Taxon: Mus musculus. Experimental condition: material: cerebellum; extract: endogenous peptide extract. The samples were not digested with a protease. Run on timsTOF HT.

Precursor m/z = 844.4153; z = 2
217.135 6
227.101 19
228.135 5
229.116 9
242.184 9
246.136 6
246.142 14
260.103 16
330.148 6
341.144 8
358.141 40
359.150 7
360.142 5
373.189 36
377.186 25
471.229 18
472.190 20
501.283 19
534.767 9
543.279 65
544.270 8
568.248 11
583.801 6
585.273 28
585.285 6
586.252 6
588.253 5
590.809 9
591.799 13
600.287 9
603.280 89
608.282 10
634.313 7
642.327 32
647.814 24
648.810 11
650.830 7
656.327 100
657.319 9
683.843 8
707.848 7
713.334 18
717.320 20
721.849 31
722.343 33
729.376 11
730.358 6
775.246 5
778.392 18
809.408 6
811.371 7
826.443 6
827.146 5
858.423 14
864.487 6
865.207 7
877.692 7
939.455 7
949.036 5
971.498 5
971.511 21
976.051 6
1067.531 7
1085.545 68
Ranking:
1. MQLKPMEINPEMLN, high
Mods: none | Formula: C72H122N18O22S3 | Monoisotopic mass: 1686.8143 Da | Precursor error: +1.0 ppm | Intensity explained: 71% | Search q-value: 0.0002 | Taxon: Mus musculus | Precursor neutral mass: 1686.816 Da | Order taken from the database: M1-Q2, P5-M6
Interpreted peaks: 227.101 [int PE], 228.135 [y2-H2O], 229.116 [y2-NH3], 242.184 [int LK], 246.142 [y2], 260.103 [b2], 341.144 [int NPE], 358.141 [int PME], 373.189 [b3], 377.186 [y3], 471.229 [int PMEI], 501.283 [b4], 534.767 [b9-NH3²⁺], 543.279 [b9²⁺], 585.273 [y5-H2O], 586.252 [y5-NH3], 591.799 [b10²⁺], 603.280 [y5], 647.814 [b11-NH3²⁺], 656.327 [b11²⁺], 713.334 [b12-NH3²⁺], 717.320 [y6], 721.849 [b12²⁺], 729.376 [b6], 778.392 [b13²⁺], 858.423 [b7], 971.511 [b8], 1067.531 [b9-H2O], 1085.545 [b9]